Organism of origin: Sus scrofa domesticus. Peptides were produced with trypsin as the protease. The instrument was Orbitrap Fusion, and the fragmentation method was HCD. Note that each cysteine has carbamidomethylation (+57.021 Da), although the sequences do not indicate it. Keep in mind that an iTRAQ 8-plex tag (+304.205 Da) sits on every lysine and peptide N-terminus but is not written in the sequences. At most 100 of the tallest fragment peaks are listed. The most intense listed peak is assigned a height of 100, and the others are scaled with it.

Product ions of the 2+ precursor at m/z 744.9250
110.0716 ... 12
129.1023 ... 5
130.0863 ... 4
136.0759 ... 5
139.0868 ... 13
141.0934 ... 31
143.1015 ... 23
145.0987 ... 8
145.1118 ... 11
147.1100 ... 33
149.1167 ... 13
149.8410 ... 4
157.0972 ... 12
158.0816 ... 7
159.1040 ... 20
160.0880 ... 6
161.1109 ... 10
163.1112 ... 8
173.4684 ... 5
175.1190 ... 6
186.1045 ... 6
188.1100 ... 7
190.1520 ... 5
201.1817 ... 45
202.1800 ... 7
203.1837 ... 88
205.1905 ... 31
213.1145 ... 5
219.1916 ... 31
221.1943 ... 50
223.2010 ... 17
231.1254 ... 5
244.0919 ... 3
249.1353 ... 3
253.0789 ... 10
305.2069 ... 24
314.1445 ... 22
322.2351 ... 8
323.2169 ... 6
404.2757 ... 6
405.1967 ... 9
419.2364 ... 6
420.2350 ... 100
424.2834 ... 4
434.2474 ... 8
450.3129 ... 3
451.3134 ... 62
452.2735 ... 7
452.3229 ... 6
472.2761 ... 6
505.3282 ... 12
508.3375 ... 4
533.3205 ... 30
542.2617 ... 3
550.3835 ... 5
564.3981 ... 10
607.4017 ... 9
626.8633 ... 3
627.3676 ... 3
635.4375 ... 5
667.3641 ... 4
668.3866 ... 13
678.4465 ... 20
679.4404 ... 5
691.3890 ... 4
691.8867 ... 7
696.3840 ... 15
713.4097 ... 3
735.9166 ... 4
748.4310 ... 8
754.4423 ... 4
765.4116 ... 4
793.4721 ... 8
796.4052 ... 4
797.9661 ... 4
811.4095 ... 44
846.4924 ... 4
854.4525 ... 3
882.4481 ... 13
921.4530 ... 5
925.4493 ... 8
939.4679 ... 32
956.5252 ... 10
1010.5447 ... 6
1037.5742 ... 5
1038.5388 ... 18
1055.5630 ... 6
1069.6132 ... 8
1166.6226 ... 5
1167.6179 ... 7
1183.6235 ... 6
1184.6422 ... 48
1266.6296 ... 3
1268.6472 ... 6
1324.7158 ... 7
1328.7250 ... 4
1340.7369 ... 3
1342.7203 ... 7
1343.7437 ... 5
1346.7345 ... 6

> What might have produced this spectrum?
1. DLYDAGVK, 99%

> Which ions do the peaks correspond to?
420.2350  b1
451.3134  y1
811.4095  b4
939.4679  b6
533.3205  b2
678.4465  y4
1038.5388  b7
696.3840  b3
668.3866  a3
882.4481  b5
505.3282  a2
956.5252  y6
607.4017  y3
1069.6132  y7
793.4721  y5
1010.5447  a7
921.4530  b6-18
136.0759  imm. Y
550.3835  y2
735.9166  p-18(2+)
244.0919  DAG internal
854.4525  a5

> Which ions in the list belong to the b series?
b1, b2, b3, b4, b5, b6 and b7.

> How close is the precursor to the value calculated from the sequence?
Calculated m/z 744.9295 implies an error of -6.1 ppm.

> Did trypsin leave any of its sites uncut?
No site was missed.

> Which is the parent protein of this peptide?
Annexin A2 (ANXA2, P19620), residues 197 to 204 (shared; other genes: 1).